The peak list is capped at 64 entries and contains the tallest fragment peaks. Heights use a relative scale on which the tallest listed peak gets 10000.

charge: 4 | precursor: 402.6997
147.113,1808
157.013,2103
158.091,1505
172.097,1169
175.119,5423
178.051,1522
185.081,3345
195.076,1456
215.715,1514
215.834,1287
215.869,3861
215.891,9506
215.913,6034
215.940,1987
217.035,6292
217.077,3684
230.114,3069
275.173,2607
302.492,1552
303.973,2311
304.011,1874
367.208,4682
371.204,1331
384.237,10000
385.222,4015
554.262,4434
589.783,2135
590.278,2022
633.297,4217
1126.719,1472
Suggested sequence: TQLSASDEHQVHGAK (99%)
Precursor mass error: -0.2 ppm
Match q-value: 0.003
Order not shown by the fragments: T1-Q2, S6-D7, E8-H12, G13-A14
Fragment assignments:
y1: 147.113
b2: 230.114
y3: 275.173
y8(3+): 302.492
y10(2+): 554.262
y11(2+): 589.783
y12(2+): 633.297

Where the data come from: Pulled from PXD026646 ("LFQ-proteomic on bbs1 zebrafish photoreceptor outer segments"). The sample was obtained from Danio rerio. Proteolysis: trypsin. Fragmentation was carried out by HCD, with Q Exactive HF as the instrument.